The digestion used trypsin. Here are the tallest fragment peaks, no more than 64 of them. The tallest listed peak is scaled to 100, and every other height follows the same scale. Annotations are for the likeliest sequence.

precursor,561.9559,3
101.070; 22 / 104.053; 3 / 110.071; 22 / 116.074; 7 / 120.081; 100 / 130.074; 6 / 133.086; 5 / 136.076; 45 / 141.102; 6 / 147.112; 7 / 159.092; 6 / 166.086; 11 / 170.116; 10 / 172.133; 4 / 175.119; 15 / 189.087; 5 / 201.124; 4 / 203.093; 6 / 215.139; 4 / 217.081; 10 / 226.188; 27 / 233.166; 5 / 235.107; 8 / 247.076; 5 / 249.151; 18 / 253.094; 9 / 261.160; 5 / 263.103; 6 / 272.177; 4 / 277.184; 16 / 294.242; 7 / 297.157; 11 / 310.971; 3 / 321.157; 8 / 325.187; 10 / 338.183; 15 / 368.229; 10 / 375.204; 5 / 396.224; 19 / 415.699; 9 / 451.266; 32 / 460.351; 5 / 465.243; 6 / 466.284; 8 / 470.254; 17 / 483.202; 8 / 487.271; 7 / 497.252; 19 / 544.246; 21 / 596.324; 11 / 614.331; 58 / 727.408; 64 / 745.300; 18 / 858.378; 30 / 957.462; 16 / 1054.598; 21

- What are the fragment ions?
  y1: 175.119
y2: 338.183
y3: 451.266
y4: 614.331
y5: 727.408
y8: 1054.598
y9(2+): 596.324
b2: 263.103
b6: 745.300
b7: 858.378
b8: 957.462
y2-NH3: 321.157
a2: 235.107
DM internal: 247.076
HD internal: 253.094
VHDL internal: 465.243
DMVH internal: 483.202
imm(M): 104.053
imm(H): 110.071
imm(F): 120.081
imm(Y): 136.076

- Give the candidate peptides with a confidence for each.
  FDMVHDLVLYLYR
Reliability: 0.99
Next best: none

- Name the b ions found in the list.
  b2, b6, b7 and b8.